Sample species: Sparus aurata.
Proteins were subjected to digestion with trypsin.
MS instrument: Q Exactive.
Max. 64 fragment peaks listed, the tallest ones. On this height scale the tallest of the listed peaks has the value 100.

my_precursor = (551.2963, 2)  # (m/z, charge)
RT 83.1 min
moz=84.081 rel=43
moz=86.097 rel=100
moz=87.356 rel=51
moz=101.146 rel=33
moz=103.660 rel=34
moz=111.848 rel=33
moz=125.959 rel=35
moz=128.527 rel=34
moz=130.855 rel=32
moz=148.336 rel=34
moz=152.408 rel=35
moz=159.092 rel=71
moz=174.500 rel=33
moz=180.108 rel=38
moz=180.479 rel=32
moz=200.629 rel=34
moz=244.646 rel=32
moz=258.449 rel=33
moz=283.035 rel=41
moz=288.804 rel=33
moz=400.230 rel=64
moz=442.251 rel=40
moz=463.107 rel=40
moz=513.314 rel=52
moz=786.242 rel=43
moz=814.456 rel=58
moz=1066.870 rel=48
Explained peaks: imm(L/I) 86.097, imm(W) 159.092, y4 400.230, y5 513.314, y8 814.456
Sequence: WTGMIIGPAR
Confidence in the match: 0.90
Could also be: none
PTMs: none | Monoisotopic mass: 1100.5801 Da | Precursor mass error: -1.8 ppm | Intensity explained: 30% | Bond coverage: 3 of 9 | Protein's organism: Sparus aurata | Order not shown by the fragments: W1-T2, G3-I5, G7-R10